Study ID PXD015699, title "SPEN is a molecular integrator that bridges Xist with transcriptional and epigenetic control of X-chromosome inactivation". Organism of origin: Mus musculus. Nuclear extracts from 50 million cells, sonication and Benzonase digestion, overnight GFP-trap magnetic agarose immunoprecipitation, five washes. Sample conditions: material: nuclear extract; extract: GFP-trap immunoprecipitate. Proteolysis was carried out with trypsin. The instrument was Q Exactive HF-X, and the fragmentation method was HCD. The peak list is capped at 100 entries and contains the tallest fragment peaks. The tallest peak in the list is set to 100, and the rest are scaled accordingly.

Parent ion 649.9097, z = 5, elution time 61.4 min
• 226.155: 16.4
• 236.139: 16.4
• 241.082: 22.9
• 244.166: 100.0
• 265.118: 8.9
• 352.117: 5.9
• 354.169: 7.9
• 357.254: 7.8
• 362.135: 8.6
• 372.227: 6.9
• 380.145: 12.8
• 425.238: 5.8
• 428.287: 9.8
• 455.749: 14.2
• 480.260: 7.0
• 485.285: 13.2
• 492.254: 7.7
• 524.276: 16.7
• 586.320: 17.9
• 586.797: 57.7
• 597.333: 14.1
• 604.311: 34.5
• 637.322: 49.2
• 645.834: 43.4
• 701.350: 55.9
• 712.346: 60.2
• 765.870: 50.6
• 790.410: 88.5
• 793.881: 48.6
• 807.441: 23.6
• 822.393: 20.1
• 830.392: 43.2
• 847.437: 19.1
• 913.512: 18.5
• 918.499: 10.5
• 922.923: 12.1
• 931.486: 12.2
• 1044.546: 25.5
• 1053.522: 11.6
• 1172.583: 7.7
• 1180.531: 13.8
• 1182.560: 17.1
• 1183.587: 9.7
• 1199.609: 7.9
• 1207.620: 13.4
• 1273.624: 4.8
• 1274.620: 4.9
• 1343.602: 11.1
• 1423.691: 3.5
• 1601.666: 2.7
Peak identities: 244.166 [y(2)], 357.254 [y(3)], 428.287 [y(4)], 913.512 [y(8)], 1044.546 [y(9)], 1207.620 [y(10)], 604.311 [y(10)++], 1423.691 [y(12)], 712.346 [y(12)++], 793.881 [y(13)++], 922.923 [y(15)++], 455.749 [b(8)++], 1172.583 [b(10)], 586.797 [b(10)++], 1273.624 [b(11)], 637.322 [b(11)++], 701.350 [b(12)++], 765.870 [b(13)++], 830.392 [b(14)++], 226.155 [y(2)-H2O], 362.135 [int. EYS-H2O], 380.145 [int. EYS], 1274.620 [b(11) isotope]
Best candidate: KGPLGRWDFDTQEEYSEYMNNKEALPK (99%)
Modifications: none | Chemical formula: C144H213N37O47S | Monoisotopic mass: 3244.5135 Da | Bond coverage: 13 of 26 | Source protein: Protein Red (Ik, Q9Z1M8)